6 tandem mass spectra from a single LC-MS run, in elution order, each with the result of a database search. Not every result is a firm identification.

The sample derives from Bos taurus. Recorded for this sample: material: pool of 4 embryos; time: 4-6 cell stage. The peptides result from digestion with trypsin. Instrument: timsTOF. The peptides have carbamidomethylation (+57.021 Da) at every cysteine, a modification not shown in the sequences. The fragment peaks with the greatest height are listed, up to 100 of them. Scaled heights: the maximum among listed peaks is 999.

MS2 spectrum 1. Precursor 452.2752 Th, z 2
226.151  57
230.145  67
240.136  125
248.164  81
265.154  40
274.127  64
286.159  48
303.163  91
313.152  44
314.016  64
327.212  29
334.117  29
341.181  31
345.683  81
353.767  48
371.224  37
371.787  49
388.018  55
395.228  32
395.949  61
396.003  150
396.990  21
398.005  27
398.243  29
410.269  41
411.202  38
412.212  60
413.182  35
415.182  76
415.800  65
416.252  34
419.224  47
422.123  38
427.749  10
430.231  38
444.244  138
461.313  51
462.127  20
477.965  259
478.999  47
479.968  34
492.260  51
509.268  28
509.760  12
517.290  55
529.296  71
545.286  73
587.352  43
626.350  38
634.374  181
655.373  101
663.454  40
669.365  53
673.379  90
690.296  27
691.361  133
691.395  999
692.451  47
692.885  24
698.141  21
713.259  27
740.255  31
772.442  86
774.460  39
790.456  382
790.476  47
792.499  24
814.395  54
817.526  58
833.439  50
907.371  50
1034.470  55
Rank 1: LVGSSVLTK (prob. 0.90)
Protein match: PIWIL3 (PIWIL3, E1B838)
Ions assigned: y(6)+ at 634.374, y(7)+ at 691.395, b(5)+ at 444.244, y(2)-H2O+ at 230.145, y(7)-H2O+ at 673.379, a(5)+ at 416.252

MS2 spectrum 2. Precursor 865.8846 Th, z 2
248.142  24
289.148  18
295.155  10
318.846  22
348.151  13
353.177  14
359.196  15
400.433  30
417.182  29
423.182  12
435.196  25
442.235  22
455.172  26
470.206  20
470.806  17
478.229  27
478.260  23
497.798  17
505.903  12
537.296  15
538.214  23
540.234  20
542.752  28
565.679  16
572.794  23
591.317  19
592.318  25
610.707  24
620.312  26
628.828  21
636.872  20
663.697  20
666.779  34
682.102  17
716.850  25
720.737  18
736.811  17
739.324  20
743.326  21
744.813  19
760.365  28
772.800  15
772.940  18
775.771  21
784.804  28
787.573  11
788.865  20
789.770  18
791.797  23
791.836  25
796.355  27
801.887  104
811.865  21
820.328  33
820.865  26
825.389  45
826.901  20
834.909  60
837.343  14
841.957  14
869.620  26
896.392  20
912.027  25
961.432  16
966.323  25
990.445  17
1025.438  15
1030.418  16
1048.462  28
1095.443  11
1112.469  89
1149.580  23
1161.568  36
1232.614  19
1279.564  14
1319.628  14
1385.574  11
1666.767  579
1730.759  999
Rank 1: M(ox)SLSALSEMARDEM(ox)K (prob. 0.75) / M(ox)SLSALSEM(ox)ARDEMK (prob. 0.10)
Localization is not certain.
Protein match: NACHT, LRR and PYD domains-containing protein 5 (NLRP5, Q647I9)
Ions assigned for the first candidate: y(4)+ at 538.214, y(7)+ at 896.392, y(8)+ at 1025.438, y(9)+ at 1112.469, b(4)+ at 435.196, y(8)-CH4SO+ at 961.432, y(9)-NH3+ at 1095.443, y(11)-NH3+ at 1279.564, y(12)-CH4SO+ at 1319.628, b(4)-H2O+ at 417.182

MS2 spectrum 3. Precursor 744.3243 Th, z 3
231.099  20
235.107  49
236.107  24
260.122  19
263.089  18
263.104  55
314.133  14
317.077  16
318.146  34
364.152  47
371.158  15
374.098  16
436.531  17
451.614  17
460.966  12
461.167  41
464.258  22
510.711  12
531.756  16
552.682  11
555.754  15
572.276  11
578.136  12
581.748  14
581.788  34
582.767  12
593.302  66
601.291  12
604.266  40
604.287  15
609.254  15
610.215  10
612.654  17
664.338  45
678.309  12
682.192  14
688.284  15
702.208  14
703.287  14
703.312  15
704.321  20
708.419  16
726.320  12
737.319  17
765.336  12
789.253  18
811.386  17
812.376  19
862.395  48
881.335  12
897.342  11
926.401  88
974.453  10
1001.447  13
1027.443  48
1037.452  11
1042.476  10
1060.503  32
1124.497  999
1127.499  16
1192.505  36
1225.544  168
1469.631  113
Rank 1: unknown
Some peaks fit a peptide that may have been co-isolated: DFTPTDM(ox)AEFAAR, charge 2, m/z 744.32; its peaks: b(2)+ at 263.104, b(3)+ at 364.152, y(4)+ at 464.258, y(5)+ at 593.302, y(6)+ at 664.338, y(8)+ at 926.401, y(10)+ at 1124.497, y(11)+ at 1225.544

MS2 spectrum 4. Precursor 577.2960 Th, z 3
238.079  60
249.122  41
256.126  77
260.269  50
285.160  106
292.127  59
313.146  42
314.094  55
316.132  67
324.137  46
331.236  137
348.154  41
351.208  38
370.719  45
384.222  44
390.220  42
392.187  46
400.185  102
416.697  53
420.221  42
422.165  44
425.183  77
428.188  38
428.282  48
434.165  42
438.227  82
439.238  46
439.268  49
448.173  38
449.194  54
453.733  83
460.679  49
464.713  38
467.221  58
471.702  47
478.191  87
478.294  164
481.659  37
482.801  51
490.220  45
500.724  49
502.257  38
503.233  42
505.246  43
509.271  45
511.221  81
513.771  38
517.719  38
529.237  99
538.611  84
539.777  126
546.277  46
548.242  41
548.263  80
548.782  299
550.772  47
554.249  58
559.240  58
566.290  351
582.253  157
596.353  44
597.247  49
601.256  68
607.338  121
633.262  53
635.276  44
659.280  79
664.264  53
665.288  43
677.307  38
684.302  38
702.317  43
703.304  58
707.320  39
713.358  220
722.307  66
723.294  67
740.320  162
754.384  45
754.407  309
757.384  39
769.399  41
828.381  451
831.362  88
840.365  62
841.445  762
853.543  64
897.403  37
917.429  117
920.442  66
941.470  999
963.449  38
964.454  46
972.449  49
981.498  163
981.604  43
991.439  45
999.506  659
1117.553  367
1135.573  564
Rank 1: no confident match

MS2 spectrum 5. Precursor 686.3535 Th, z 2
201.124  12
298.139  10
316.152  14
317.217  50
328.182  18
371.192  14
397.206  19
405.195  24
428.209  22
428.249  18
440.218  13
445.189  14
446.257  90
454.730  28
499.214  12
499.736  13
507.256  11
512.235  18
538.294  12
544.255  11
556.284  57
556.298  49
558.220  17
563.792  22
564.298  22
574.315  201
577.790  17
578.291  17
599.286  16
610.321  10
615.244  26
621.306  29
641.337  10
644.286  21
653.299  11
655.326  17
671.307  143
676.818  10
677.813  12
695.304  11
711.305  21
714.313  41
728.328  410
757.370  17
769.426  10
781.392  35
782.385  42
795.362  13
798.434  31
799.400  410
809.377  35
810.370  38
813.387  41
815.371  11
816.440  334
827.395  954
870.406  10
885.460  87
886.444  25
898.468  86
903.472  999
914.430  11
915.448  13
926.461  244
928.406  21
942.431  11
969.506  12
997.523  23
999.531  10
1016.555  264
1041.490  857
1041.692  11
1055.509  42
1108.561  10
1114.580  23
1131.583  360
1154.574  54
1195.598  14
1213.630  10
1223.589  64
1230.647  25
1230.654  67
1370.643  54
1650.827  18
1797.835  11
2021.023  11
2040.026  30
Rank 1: unassigned

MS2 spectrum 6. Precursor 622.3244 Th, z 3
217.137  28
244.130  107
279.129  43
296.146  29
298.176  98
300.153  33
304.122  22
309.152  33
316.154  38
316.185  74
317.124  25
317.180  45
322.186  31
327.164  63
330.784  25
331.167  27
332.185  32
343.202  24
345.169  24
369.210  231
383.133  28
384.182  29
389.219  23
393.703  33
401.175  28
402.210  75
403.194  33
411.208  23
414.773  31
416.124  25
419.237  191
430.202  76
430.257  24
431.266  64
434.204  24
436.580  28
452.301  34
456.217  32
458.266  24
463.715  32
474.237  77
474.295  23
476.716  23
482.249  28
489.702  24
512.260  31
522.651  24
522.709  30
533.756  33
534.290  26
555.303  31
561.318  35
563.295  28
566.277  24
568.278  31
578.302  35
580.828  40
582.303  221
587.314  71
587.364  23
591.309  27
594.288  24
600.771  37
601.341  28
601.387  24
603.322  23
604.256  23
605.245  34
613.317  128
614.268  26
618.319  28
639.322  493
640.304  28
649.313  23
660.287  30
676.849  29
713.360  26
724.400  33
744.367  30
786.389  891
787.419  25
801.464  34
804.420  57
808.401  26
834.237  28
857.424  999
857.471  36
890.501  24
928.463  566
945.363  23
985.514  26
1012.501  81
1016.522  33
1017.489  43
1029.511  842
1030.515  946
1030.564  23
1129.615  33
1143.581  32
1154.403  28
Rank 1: no reliable match